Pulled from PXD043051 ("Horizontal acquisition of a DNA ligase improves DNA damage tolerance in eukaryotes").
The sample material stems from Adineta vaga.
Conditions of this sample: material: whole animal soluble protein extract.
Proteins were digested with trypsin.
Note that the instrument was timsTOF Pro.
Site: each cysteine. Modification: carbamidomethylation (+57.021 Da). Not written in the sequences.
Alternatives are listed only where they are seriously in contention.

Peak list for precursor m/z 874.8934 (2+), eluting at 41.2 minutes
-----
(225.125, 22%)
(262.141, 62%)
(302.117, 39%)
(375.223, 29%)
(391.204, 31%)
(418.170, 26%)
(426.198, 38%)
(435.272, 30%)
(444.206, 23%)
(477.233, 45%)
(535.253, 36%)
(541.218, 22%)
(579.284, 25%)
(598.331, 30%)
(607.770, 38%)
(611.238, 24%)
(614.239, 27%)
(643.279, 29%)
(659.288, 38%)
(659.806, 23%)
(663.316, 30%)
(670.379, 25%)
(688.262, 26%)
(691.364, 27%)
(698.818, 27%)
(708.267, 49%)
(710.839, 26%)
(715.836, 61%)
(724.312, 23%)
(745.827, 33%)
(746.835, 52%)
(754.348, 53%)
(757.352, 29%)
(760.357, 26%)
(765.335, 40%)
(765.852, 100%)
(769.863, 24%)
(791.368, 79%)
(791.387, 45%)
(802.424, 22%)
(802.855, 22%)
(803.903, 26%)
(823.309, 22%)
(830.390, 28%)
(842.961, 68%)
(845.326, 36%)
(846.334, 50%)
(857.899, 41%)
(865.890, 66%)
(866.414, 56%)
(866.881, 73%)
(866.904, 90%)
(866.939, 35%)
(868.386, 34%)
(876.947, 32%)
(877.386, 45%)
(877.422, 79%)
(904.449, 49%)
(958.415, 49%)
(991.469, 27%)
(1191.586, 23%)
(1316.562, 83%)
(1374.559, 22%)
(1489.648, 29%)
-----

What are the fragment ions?
262.141 is y2, 302.117 is b3-H2O, 375.223 is y3, 535.253 is y4, 607.770 is b10(2+), 663.316 is y5, 708.267 is b6, 757.352 is y12-NH3(2+), 765.852 is y12(2+), 791.368 is y6, 845.326 is b7, 865.890 is precursor-H2O(2+), 904.449 is y7, 958.415 is b8, 1316.562 is y10, 1374.559 is b11

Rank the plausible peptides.
SMTLCDHIQQCIDK
How sure: 0.99
Looks chimeric with: EISNDSLNGELTSAGDK, 2+, precursor 875.41. Ions: 444.206 is b4, 477.233 is y5, 691.364 is y7, 877.422 is y9, 991.469 is y10, 1191.586 is y12